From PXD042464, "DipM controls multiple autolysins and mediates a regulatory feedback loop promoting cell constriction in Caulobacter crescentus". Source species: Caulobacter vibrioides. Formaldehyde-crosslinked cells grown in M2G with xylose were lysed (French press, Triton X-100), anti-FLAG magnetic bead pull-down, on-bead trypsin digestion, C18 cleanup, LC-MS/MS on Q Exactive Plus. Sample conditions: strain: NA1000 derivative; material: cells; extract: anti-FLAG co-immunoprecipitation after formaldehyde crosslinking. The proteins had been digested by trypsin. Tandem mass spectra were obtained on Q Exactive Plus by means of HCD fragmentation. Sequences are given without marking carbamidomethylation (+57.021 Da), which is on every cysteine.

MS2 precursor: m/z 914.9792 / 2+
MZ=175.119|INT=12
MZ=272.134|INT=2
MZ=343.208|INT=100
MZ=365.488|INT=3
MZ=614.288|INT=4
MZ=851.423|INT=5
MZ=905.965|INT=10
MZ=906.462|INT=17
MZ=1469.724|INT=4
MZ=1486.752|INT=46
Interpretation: RDAAAEKALSTSGLDPAR (uncertain)
Precursor neutral mass: 1827.944 Da
Assigned peaks: 175.119 = y1, 272.134 = b2, 343.208 = y3, 614.288 = b6, 905.965 = parent-H2O++, 906.462 = parent-NH3++, 1469.724 = b15-NH3, 1486.752 = b15